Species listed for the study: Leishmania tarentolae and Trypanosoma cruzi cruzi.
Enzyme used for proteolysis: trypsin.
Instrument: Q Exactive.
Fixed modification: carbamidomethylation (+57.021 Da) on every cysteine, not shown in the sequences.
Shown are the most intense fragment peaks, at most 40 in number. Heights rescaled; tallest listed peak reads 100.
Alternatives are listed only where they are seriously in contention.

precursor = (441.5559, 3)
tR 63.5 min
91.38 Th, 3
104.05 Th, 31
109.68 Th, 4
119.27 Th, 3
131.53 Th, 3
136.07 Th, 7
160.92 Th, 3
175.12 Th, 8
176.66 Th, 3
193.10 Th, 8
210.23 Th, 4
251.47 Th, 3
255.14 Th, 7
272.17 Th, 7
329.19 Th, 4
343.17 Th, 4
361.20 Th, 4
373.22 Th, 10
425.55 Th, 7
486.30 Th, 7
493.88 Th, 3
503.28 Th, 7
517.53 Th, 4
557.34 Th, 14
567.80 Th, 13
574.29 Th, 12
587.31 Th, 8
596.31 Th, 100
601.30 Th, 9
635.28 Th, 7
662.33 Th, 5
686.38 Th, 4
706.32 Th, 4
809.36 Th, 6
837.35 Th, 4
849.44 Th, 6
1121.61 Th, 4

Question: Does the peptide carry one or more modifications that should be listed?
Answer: No, there is none to report.

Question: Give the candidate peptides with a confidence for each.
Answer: MGERYEALTPR, very high

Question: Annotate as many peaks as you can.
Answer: y10^2 = 596.31, imm M = 104.05, y5 = 557.34, y9^2 = 567.80, y3 = 373.22, y1 = 175.12, y10-H2O^2 = 587.31, imm Y = 136.07, y8^2 = 503.28, y2-NH3 = 255.14, y2 = 272.17, y4 = 486.30, y7 = 849.44, a7 = 809.36, b7 = 837.35, int. GER = 343.17, y6 = 686.38